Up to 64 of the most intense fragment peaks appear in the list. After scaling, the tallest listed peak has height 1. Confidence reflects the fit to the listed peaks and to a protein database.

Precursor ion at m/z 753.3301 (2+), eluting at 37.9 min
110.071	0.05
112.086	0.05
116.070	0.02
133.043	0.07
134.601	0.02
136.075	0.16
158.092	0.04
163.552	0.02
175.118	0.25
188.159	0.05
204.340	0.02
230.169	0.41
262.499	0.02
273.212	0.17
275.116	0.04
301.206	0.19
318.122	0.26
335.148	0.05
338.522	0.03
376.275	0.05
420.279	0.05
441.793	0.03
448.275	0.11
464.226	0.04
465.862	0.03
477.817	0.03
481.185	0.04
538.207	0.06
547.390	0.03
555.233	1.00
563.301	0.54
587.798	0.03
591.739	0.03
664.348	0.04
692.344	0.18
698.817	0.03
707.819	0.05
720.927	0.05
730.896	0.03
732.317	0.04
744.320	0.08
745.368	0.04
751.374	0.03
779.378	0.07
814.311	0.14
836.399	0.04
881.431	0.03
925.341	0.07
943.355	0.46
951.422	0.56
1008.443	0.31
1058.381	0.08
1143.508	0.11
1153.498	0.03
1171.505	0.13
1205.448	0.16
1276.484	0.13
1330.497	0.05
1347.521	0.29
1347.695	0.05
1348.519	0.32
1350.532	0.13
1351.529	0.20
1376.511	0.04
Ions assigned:
- y1 +R, 175.118
- y2 +C(+57.02), 335.148
- y4 +GY, 555.233
- y7 +SGD, 814.311
- y8 +E, 943.355
- y9 +D, 1058.381
- y10 +F, 1205.448
- b1 +(+229.16)-A, 301.206
- b2 +F, 448.275
- b3 +D, 563.301
- b4 +E, 692.344
- b5 +S, 779.378
- b6 +G, 836.399
- b7 +D, 951.422
- b8 +G, 1008.443
- b9 +Y, 1171.505
- y1-NH3, 158.092
- y2-NH3, 318.122
- y3-NH3, 481.185
- y4-NH3, 538.207
- y8-H2O, 925.341
- b9-H2O, 1153.498
- a1, 273.212
- a2, 420.279
- a4, 664.348
- a9, 1143.508
- prec-H2O++, 744.320
- immonium R-NH3, 112.086
- immonium C(cam), 133.043
- immonium Y, 136.075
- intact tag, 230.169
Leading candidate: (+229.16)-AFDESGDGYC(+57.02)R - secure, 99%
Monoisotopic mass: 1504.6455 Da
Mass error: +0.1 ppm
Explained intensity: 74%
From protein: Fatty acid synthase (FASN, A0ABI7YDG3)
Position in protein: 367-377
Protein's organism: Felis catus
Neutral mass: 1504.646 Da

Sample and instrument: The analysed material came from Felis catus. Sample details: material: kidney cortex. The digest was prepared with trypsin. Instrument used: Orbitrap Fusion Lumos.